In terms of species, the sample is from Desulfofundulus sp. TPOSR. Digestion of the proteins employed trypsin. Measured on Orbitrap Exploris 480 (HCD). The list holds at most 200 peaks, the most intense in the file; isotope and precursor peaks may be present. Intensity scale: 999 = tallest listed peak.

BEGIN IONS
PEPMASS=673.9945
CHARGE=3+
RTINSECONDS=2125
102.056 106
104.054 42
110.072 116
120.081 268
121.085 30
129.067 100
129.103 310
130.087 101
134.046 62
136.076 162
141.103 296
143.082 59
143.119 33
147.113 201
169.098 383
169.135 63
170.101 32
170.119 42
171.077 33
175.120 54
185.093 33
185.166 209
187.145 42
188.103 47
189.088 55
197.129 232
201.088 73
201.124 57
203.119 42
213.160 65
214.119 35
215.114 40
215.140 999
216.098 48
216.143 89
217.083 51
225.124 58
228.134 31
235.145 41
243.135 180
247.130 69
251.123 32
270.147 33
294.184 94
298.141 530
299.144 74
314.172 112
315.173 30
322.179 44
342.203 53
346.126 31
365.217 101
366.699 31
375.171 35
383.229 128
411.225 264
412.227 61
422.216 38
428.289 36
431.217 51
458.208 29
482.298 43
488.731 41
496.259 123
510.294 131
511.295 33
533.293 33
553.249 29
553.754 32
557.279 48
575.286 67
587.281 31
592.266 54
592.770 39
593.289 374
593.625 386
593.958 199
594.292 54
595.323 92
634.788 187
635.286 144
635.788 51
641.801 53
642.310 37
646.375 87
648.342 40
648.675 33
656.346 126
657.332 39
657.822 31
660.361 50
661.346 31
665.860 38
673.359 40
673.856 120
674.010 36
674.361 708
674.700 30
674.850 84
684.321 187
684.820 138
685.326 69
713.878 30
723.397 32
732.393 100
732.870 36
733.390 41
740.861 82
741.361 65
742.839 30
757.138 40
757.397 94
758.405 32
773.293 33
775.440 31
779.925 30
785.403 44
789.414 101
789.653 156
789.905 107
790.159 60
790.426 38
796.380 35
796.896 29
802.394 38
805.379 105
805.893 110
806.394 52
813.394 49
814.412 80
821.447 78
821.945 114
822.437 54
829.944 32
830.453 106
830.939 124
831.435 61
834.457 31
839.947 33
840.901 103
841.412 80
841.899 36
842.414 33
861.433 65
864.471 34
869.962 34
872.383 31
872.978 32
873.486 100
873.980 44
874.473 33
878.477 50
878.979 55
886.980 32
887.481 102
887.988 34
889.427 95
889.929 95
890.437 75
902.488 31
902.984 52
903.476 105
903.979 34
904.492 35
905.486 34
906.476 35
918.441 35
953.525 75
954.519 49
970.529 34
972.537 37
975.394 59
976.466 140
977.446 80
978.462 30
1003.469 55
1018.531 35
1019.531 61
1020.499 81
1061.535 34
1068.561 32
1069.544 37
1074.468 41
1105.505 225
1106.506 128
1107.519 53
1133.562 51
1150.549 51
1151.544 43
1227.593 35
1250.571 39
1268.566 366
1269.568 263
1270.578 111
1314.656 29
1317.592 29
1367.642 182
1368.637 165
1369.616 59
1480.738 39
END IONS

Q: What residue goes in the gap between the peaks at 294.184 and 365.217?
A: A gap of 71.033 fits alanine (A), residue mass 71.037.

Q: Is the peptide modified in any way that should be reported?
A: None to report.

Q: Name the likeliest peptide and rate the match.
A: {"EIPAEIVYEDEHVMAFK": "very likely"}

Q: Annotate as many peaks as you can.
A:
m/z 215.140: a2
m/z 298.141: internal PAE
m/z 593.625: y15 3+ isotope
m/z 169.098: internal PA
m/z 593.289: y15 3+
m/z 1268.566: y10
m/z 129.103: y1-H2O
m/z 141.103: internal PA-CO
m/z 120.081: Imm-F
m/z 411.225: b4
m/z 1269.568: y10 isotope
m/z 1105.505: y9
m/z 185.166: internal IV-CO
m/z 147.113: y1
m/z 593.958: y15 3+ 2nd isotope
m/z 634.788: y10 2+
m/z 684.321: y11 2+
m/z 1367.642: y11
m/z 243.135: b2
m/z 1368.637: y11 isotope
m/z 136.076: Imm-Y
m/z 635.286: y10 2+ isotope
m/z 976.466: y8
m/z 684.820: y11 2+ isotope
m/z 510.294: internal PAEIV
m/z 383.229: a4
m/z 1106.506: y9 isotope
m/z 496.259: y4
m/z 110.072: Imm-H
m/z 314.172: internal AEI
m/z 1270.578: y10 2nd isotope
m/z 102.056: a1
m/z 805.379: y13 2+
m/z 840.901: y14 2+
m/z 365.217: y3
m/z 130.087: y1-NH3
m/z 732.393: y6
m/z 889.427: y15 2+
m/z 889.929: y15 2+ isotope
m/z 294.184: y2
m/z 595.323: y5
m/z 216.143: a2 isotope
m/z 740.861: y12 2+
m/z 890.437: y15 2+ 2nd isotope
m/z 299.144: internal PAE isotope
m/z 201.088: internal AE
m/z 685.326: y11 2+ 2nd isotope
m/z 741.361: y12 2+ isotope
m/z 861.433: y7
m/z 213.160: internal IV
m/z 412.227: b4 isotope
m/z 225.124: b2-H2O
m/z 594.292: y15 3+ 3rd isotope
m/z 1107.519: y9 2nd isotope
m/z 342.203: internal EIV
m/z 431.217: y7 2+
m/z 635.788: y10 2+ 2nd isotope
m/z 322.179: b3-H2O
m/z 104.054: Imm-M
m/z 488.731: y8 2+
m/z 733.390: y6 isotope
m/z 673.359: internal PAEIVY
m/z 1480.738: y12
m/z 1250.571: y10-H2O
m/z 422.216: y7-H2O 2+
m/z 796.380: y13-H2O 2+
m/z 511.295: internal PAEIV isotope
m/z 170.101: internal PA isotope
m/z 553.754: y9 2+ isotope
m/z 366.699: y6 2+
m/z 121.085: Imm-F isotope
m/z 315.173: internal AEI isotope
m/z 553.249: y9 2+